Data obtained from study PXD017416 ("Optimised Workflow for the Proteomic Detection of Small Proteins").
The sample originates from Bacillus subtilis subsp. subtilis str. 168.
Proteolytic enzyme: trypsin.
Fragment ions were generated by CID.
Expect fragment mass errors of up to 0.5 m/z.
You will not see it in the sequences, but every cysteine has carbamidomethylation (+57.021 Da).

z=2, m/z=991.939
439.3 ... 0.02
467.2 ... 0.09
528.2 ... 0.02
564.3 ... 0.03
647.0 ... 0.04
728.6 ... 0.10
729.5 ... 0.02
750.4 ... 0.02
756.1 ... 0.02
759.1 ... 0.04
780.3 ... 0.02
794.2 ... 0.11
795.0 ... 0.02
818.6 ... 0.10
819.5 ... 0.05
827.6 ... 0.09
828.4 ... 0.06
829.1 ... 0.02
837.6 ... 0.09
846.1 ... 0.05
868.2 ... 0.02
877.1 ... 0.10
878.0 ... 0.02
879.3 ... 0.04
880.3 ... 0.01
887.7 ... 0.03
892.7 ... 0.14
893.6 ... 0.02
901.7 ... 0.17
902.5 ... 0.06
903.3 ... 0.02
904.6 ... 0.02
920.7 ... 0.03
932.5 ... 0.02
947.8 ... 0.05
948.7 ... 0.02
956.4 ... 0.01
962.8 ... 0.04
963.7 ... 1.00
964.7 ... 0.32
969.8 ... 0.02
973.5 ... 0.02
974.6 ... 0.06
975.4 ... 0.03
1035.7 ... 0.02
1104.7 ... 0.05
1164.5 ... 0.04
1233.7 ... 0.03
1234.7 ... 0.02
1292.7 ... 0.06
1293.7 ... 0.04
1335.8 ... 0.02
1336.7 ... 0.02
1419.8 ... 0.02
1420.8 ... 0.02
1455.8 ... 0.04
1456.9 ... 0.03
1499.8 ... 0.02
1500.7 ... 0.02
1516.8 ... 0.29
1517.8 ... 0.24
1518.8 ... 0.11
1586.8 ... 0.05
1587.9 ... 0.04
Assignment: TQ[Deamidated]VHPWEREQYMSQY
ID confidence: highly likely
PTMs: deamidation on Q2
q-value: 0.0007
Protein: Glutamine synthetase (glnA, P12425)
Residues: 430-444
Taxon: Bacillus subtilis
Precursor neutral mass: 1981.863 Da
Residues the ladder does not order: T1-Q2, R8-E9
Fragment annotation:
mz,ion
439.3,a4
467.2,b4
564.3,b5
728.6,b11^2
759.1,y11^2
794.2,b12^2
818.6,y12-18^2
827.6,y12^2
837.6,b13^2
877.1,y13^2
879.3,b7
880.3,b7 M+1
901.7,b14^2
1104.7,y8
1164.5,b9
1233.7,y9
1234.7,y9 M+1
1292.7,b10
1293.7,b10 M+1
1419.8,y10
1420.8,y10 M+1
1455.8,b11
1456.9,b11 M+1
1516.8,y11
1517.8,y11 M+1
1586.8,b12
1587.9,b12 M+1